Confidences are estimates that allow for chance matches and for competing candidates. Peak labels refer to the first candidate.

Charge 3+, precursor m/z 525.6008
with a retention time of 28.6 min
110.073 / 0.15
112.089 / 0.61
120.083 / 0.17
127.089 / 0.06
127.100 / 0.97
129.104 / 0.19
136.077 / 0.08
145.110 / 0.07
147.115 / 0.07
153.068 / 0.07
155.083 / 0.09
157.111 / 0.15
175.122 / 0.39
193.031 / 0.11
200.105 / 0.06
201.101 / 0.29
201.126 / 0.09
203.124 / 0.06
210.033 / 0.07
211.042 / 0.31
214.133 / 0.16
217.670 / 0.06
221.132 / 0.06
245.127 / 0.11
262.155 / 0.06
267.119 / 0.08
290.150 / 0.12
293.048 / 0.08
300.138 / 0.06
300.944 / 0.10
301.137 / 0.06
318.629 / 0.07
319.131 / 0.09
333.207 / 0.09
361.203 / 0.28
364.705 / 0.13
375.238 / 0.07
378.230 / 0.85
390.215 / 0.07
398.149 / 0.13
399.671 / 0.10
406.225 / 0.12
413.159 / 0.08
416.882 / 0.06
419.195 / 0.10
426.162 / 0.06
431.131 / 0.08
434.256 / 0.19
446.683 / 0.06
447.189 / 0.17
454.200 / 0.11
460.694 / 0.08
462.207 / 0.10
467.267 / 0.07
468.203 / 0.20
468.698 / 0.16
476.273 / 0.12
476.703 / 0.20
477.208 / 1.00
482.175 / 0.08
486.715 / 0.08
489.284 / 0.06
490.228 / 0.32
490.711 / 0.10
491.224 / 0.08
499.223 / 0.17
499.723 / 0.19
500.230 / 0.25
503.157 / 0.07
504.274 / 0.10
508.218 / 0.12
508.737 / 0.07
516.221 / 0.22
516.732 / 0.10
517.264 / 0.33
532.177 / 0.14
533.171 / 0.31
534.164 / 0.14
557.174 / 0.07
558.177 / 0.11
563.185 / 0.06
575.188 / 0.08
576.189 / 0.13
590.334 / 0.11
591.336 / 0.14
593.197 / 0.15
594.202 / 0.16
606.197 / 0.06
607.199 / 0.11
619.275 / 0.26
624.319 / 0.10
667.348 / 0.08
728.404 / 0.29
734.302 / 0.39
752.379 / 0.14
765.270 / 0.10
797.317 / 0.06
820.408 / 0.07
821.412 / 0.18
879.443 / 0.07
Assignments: y1 175.12, y2 290.15, y3 419.20, y4 490.23, y5 619.28, y6 734.30, b2++ 129.10, b7 728.40, b7++ 364.71, y1-H2O 157.11, y5-H2O++ 301.14, immonium R-NH3 112.09
Possible peptides:
#1 KKVDAADIDEAEDR 99%
Modifications: none | Molecular formula: C64H107N19O27 | Precursor error: +14.1 ppm | Matched intensity: 19% | Backbone bonds with an ion: 8 of 13 | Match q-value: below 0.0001 | Measured neutral mass: 1573.781 Da | Residues the ladder does not order: V3-D7

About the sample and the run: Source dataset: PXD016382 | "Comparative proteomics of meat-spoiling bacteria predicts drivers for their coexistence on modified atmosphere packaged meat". The sample: material: bacterial cells; medium: meat simulation medium; time: exponential growth phase. Protein digestion was performed with trypsin. Mass spectrometer: Q Exactive HF-X. Fragmentation method: HCD.